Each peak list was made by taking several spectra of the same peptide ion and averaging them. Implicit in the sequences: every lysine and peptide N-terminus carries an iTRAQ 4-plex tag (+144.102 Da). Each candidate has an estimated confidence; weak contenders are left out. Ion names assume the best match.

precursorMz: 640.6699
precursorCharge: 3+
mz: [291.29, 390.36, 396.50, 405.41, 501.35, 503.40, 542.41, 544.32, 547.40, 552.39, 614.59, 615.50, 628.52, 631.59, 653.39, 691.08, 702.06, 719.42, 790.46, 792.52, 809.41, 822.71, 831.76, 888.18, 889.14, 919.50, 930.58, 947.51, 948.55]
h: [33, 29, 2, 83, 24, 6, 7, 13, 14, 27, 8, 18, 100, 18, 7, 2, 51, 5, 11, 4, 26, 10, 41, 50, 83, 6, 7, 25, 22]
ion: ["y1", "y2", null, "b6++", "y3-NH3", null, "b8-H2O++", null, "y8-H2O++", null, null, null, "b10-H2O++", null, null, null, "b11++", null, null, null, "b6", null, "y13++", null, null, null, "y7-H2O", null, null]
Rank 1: IVGEEHYETAQ[+0.9840]QVK [0.70] / IVGEEHYETAQQ[+0.9840]VK [0.15]

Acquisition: The sample material stems from Arabidopsis thaliana. The spectra were recorded with CID fragmentation. Fragment masses are of low resolution, good to about 0.5 m/z.